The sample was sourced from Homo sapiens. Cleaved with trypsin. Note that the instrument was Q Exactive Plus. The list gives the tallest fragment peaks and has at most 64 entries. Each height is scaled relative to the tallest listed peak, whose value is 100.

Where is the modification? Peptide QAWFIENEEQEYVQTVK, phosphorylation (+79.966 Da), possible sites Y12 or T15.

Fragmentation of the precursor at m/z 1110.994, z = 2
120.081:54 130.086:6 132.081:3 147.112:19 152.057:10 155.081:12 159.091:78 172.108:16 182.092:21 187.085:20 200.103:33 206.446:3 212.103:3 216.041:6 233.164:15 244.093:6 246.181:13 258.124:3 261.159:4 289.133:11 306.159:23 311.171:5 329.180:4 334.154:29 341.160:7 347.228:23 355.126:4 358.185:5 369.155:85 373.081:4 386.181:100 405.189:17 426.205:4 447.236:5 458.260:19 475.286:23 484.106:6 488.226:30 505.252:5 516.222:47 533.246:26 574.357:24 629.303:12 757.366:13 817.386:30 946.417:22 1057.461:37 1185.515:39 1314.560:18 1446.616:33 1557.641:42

The site that agrees with y3 at 347.228, y4 at 475.286 and y5 at 574.357 is Y12 and not T15. So it is Y12: QAWFIENEEQEY[+79.9663]VQTVK.

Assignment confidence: 99%
Peak identities: y1 (147.112), y2 (246.181), y3 (347.228), y4 (475.286), y5 (574.357), y6 (817.386), y7 (946.417), y11 (1446.616), b2 (200.103), b3 (386.181), b4 (533.246), y1-17 (130.086), y4-17 (458.260), y8-17 (1057.461), y9-18 (1185.515), y10-18 (1314.560), y12-18 (1557.641), b2-18 (182.092), b3-17 (369.155), b4-17 (516.222), b5-17 (629.303), b6-18 (757.366), a2 (172.108), a3 (358.185), a4 (505.252), int FI-28 (233.164), int EN (244.093), int AW (258.124), int FI (261.159), int WF-28 (306.159), int VQT-18 (311.171), int VQT (329.180), int WF (334.154), int EY[+79.9663] (373.081), int AWF (405.189), int WFI (447.236), imm. F (120.081), imm. W (159.091), imm. Y(ph) (216.041)